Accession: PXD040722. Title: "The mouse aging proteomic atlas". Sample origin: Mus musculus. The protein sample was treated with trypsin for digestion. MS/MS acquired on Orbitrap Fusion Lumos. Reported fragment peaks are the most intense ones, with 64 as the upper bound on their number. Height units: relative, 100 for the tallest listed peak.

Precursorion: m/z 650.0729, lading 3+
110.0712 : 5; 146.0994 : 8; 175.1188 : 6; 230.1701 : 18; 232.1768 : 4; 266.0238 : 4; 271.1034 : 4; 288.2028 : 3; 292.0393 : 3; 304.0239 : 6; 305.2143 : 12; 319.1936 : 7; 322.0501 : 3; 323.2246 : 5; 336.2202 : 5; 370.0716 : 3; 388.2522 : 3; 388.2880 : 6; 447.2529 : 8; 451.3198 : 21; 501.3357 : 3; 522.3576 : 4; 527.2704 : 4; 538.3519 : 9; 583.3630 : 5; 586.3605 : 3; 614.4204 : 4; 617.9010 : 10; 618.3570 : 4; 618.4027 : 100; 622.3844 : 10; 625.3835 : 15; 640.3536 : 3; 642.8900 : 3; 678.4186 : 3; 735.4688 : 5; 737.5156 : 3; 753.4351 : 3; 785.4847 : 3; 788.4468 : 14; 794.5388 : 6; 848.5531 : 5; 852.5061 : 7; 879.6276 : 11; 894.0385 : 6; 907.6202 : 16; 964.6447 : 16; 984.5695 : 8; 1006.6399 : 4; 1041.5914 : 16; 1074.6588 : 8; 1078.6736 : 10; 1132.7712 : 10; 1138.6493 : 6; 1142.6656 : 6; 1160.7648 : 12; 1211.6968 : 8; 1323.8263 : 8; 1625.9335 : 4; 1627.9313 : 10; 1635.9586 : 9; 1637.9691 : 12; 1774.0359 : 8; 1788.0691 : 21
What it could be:
1. [TMTpro]-K[TMTpro]GIGPVYSSK[TMTpro] (99%)
Calculated mass: 1947.1975 Da
Precursor mass error: -0.3 ppm
Share of listed intensity explained: 32%
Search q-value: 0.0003
Source protein: Adenylosuccinate synthetase isozyme 2 (Adss2, P46664)
Precursor neutral mass: 1947.197 Da
Peak labels:
110.0712 : 5 (?); 146.0994 : 8 (?); 175.1188 : 6 (?); 230.1701 : 18 (?); 232.1768 : 4 (?); 266.0238 : 4 (?); 271.1034 : 4 (?); 288.2028 : 3 (?); 292.0393 : 3 (?); 304.0239 : 6 (?); 305.2143 : 12 (tag ion); 319.1936 : 7 (?); 322.0501 : 3 (?); 323.2246 : 5 (?); 336.2202 : 5 (?); 370.0716 : 3 (?); 388.2522 : 3 (?); 388.2880 : 6 (?); 447.2529 : 8 (?); 451.3198 : 21 (y_1); 501.3357 : 3 (?); 522.3576 : 4 (?); 527.2704 : 4 (?); 538.3519 : 9 (y_2); 583.3630 : 5 (?); 586.3605 : 3 (?); 614.4204 : 4 (?); 617.9010 : 10 (?); 618.3570 : 4 (?); 618.4027 : 100 (?); 622.3844 : 10 (?); 625.3835 : 15 (y_3); 640.3536 : 3 (?); 642.8900 : 3 (?); 678.4186 : 3 (?); 735.4688 : 5 (?); 737.5156 : 3 (b_1); 753.4351 : 3 (?); 785.4847 : 3 (?); 788.4468 : 14 (y_4); 794.5388 : 6 (b_2); 848.5531 : 5 (?); 852.5061 : 7 (?); 879.6276 : 11 (a_3); 894.0385 : 6 (?); 907.6202 : 16 (b_3); 964.6447 : 16 (b_4); 984.5695 : 8 (y_6); 1006.6399 : 4 (?); 1041.5914 : 16 (y_7); 1074.6588 : 8 (?); 1078.6736 : 10 (?); 1132.7712 : 10 (a_6); 1138.6493 : 6 (?); 1142.6656 : 6 (?); 1160.7648 : 12 (b_6); 1211.6968 : 8 (y_9); 1323.8263 : 8 (b_7); 1625.9335 : 4 (?); 1627.9313 : 10 (?); 1635.9586 : 9 (?); 1637.9691 : 12 (?); 1774.0359 : 8 (?); 1788.0691 : 21 (?)